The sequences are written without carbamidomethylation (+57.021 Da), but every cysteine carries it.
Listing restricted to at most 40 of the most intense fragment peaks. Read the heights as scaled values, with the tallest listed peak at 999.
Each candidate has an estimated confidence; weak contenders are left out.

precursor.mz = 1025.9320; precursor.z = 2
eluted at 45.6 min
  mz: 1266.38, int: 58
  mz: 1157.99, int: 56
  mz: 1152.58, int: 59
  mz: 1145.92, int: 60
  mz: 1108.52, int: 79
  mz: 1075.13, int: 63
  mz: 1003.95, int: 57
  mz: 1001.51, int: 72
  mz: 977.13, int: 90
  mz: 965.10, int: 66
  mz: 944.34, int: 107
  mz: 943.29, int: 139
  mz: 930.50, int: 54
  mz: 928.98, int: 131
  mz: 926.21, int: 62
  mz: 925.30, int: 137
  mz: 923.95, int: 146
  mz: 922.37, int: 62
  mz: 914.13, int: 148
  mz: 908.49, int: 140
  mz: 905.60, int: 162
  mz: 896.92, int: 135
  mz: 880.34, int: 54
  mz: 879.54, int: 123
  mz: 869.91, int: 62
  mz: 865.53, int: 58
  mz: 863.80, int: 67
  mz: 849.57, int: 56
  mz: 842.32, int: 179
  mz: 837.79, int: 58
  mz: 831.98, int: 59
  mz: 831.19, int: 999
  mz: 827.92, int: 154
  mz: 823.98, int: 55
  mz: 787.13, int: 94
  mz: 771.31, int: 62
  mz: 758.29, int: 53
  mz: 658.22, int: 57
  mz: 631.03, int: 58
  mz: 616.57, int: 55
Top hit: TPEGDASPSTPEENETTTTS
Certainty: about even
Measured neutral mass: 2049.849 Da
Explained peaks:
b7	658.22
b9	842.32
b10-H2O	925.30
b10-H2O M+1	926.21
b10	943.29
b10 M+1	944.34
y10	1108.52

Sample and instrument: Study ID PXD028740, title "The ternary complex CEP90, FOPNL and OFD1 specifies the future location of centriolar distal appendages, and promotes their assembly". organism=Homo sapiens. Recorded for this sample: strain: HEK293 Flp-In T-REx; material: centrosome-nucleus complexes; extract: streptavidin pull-down (BioID). The sample was digested using trypsin. Fragmentation: CID; instrument: Orbitrap Fusion. Fragment m/z values are accurate only to about 0.5.